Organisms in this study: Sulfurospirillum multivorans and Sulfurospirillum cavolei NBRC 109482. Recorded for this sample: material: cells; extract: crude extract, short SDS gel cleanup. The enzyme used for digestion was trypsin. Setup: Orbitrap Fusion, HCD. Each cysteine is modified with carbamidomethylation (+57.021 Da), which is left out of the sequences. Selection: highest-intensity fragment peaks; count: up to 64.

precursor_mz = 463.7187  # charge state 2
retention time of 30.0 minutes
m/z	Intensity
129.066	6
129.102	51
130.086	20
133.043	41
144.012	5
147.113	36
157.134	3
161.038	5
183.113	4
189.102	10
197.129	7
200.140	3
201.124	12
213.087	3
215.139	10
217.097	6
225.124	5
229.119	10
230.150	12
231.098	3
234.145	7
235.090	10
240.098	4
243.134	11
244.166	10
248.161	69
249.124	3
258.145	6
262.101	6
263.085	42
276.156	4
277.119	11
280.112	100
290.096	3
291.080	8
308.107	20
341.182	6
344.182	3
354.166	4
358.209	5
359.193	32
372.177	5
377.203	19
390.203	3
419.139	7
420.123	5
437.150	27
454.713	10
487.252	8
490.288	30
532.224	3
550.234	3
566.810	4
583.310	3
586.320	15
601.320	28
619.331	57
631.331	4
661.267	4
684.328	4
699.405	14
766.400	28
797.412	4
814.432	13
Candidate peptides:
- CFEIETK - confident
Mods: only the fixed ones
Error: +1.4 ppm
Backbone bonds with an ion: 6 of 6
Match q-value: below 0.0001
Taxon: Sulfurospirillum multivorans
Measured neutral mass: 925.423 Da
Residues whose order the peaks leave open: none
Labelled peaks: 147.113 = y1, 248.161 = y2, 377.203 = y3, 490.288 = y4, 619.331 = y5, 766.400 = y6, 308.107 = b2, 437.150 = b3, 550.234 = b4, 129.102 = y1-18, 130.086 = y1-17, 230.150 = y2-18, 359.193 = y3-18, 601.320 = y5-18, 290.096 = b2-18, 419.139 = b3-18, 532.224 = b4-18, 661.267 = b5-18, 133.043 = a1, 280.112 = a2, 454.713 = precursor-18^2, 213.087 = ET-18 internal, 215.139 = EI-28 internal, 225.124 = EI-18 internal, 231.098 = ET internal, 243.134 = EI internal, 249.124 = FE-28 internal, 277.119 = FE internal, 344.182 = IET internal, 354.166 = EIE-18 internal, 372.177 = EIE internal, 390.203 = FEI internal